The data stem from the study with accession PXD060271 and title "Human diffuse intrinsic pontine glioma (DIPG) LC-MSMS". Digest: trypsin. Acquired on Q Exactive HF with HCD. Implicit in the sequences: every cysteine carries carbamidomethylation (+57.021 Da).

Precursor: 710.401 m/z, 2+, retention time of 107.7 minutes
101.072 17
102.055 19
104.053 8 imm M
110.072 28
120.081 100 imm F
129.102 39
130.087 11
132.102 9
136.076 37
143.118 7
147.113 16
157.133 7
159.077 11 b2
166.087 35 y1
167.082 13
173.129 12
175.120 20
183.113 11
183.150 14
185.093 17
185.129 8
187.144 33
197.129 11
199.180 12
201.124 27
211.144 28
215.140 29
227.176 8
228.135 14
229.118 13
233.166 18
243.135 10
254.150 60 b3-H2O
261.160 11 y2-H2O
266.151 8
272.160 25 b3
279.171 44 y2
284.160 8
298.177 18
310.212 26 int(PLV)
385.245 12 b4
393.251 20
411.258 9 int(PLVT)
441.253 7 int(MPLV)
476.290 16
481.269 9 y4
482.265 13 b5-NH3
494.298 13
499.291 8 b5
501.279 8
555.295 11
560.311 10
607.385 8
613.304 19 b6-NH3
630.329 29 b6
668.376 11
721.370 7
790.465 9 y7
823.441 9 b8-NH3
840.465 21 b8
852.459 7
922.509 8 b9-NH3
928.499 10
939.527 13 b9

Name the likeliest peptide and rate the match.
ASILNMPLVTTLF (99%)

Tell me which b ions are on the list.
b2, b3, b4, b5, b6, b8 and b9.

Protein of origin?
Spermatogenesis-defective protein 39 homolog (VIPAS39, Q9H9C1), residues 326 to 338.

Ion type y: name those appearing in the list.
y1, y2, y4 and y7.